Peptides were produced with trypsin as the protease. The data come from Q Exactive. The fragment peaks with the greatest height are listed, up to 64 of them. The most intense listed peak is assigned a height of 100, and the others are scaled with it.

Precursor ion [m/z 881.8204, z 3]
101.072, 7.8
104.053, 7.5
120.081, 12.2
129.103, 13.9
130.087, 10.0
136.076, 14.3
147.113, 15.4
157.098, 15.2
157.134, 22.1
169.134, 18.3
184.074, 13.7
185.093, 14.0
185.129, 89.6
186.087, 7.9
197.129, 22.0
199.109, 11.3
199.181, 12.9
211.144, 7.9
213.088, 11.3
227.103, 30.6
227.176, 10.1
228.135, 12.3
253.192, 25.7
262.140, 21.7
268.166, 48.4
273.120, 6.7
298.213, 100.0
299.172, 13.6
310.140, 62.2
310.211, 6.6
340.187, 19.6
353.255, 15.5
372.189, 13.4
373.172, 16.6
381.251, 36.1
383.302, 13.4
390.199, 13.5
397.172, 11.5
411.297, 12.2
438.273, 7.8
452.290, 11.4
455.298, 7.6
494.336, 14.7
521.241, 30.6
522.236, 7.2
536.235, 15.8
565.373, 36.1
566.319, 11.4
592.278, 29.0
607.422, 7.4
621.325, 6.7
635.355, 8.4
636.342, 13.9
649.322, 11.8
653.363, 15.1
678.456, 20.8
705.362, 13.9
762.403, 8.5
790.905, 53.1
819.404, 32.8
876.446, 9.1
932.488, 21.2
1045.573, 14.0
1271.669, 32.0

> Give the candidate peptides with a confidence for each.
IALLPVALGQSPPDPELINLAMQDK
How sure: 99%

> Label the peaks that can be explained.
101.072 Q immonium, 104.053 M immonium, 129.103 y1-H2O+, 130.087 y1-NH3+, 147.113 y1+, 157.098 internal-SP-CO, 157.134 a2+, 169.134 internal-PV-CO, 185.093 internal-SP, 185.129 b2+, 186.087 internal-GQ, 197.129 internal-PV, 199.109 internal-PE-CO, 199.181 internal-LL-CO, 211.144 internal-LP, 213.088 internal-PD, 227.103 internal-PE, 227.176 internal-LL, 228.135 internal-IN, 262.140 y2+, 268.166 internal-PVA, 273.120 internal-GQS, 298.213 b3+, 299.172 internal-LGQ, 310.140 internal-PPD, 310.211 internal-LPV, 340.187 internal-PEL, 372.189 y3-H2O+, 373.172 y3-NH3+, 381.251 internal-LPVA, 383.302 a4+, 390.199 y3+, 397.172 internal-SPPD, 411.297 b4+, 438.273 internal-PVALG, 521.241 y4+, 536.235 internal-PPDPE, 592.278 y5+, 607.422 b6+, 636.342 y11++, 649.322 internal-PPDPEL, 678.456 b7+, 705.362 y6+, 790.905 y14++, 819.404 y7+, 932.488 y8+, 1045.573 y9+, 1271.669 y11+

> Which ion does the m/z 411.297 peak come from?
Peak at m/z 411.297, assigned b4+: the first 4 residues (IALL), charge 1+.

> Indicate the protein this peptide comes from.
Homoserine kinase (thr-4, Q1K791), residues 252 to 276.

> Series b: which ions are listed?
b2, b3, b4, b6 and b7.

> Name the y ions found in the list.
y1, y2, y3, y4, y5, y6, y7, y8, y9, y11 and y14.